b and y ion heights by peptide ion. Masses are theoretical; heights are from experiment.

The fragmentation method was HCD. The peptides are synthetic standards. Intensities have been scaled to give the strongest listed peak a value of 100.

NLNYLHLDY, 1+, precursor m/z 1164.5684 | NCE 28
add_peak(228.134, 14)[b2] add_peak(342.177, 15)[b3] add_peak(410.192, 2)[y3] add_peak(505.241, 39)[b4]
add_peak(547.251, 100)[y4] add_peak(618.325, 22)[b5] add_peak(660.335, 23)[y5] add_peak(755.383, 93)[b6]
add_peak(823.398, 13)[y6] add_peak(868.468, 71)[b7] add_peak(937.441, 12)[y7] add_peak(983.495, 46)[b8]
add_peak(1050.526, 4)[y8]

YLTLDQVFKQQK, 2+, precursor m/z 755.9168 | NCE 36
add_peak(147.113, 17)[y1] add_peak(275.171, 21)[y2] add_peak(277.155, 100)[b2] add_peak(378.202, 56)[b3]
add_peak(403.230, 26)[y3] add_peak(453.264, 3)[y7++] add_peak(510.777, 12)[y8++] add_peak(531.325, 55)[y4]
add_peak(567.319, 4)[y9++] add_peak(606.313, 7)[b5] add_peak(617.843, 16)[y10++] add_peak(674.385, 4)[y11++]
add_peak(678.393, 75)[y5] add_peak(777.462, 38)[y6] add_peak(905.520, 20)[y7] add_peak(1020.547, 62)[y8]
add_peak(1133.631, 22)[y9] add_peak(1234.679, 37)[y10] add_peak(1236.662, 3)[b10]

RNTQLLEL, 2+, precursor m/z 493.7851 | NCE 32
add_peak(132.102, 29)[y1] add_peak(250.632, 12)[b4++] add_peak(261.145, 5)[y2] add_peak(271.151, 1)[b2]
add_peak(307.174, 5)[b5++] add_peak(372.199, 3)[b3] add_peak(500.258, 53)[b4] add_peak(613.342, 100)[b5]
add_peak(726.426, 64)[b6] add_peak(855.468, 41)[b7]

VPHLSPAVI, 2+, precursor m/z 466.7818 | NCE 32
add_peak(132.102, 75)[y1] add_peak(197.128, 2)[b2] add_peak(231.170, 16)[y2] add_peak(316.182, 12)[b6++]
add_peak(334.187, 16)[b3] add_peak(351.700, 3)[b7++] add_peak(401.235, 2)[b8++] add_peak(447.271, 22)[b4]
add_peak(534.303, 33)[b5] add_peak(631.356, 3)[b6] add_peak(702.393, 100)[b7] add_peak(801.462, 24)[b8]

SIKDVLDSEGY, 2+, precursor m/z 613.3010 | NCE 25
add_peak(182.081, 59)[y1] add_peak(201.123, 11)[b2] add_peak(239.103, 100)[y2] add_peak(329.218, 1)[b3]
add_peak(368.145, 9)[y3] add_peak(386.216, 2)[b7++] add_peak(429.732, 4)[b8++] add_peak(444.245, 7)[b4]
add_peak(455.177, 11)[y4] add_peak(494.253, 4)[b9++] add_peak(522.764, 8)[b10++] add_peak(543.314, 26)[b5]
add_peak(570.204, 12)[y5] add_peak(656.398, 32)[b6] add_peak(683.288, 13)[y6] add_peak(771.425, 31)[b7]
add_peak(858.457, 17)[b8] add_peak(897.384, 2)[y8] add_peak(987.499, 54)[b9] add_peak(1025.479, 27)[y9]
add_peak(1044.521, 38)[b10]

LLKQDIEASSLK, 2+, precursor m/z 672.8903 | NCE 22
add_peak(147.113, 4)[y1] add_peak(227.175, 8)[b2] add_peak(260.197, 2)[y2] add_peak(347.229, 3)[y3]
add_peak(355.270, 7)[b3] add_peak(434.261, 3)[y4] add_peak(483.329, 9)[b4] add_peak(505.298, 5)[y5]
add_peak(559.806, 100)[y10++] add_peak(598.356, 6)[b5] add_peak(616.348, 20)[y11++] add_peak(634.341, 6)[y6]
add_peak(711.440, 4)[b6] add_peak(747.425, 7)[y7] add_peak(840.483, 3)[b7] add_peak(862.452, 12)[y8]
add_peak(911.520, 2)[b8] add_peak(990.510, 26)[y9] add_peak(998.552, 1)[b9] add_peak(1118.605, 11)[y10]
add_peak(1198.668, 2)[b11]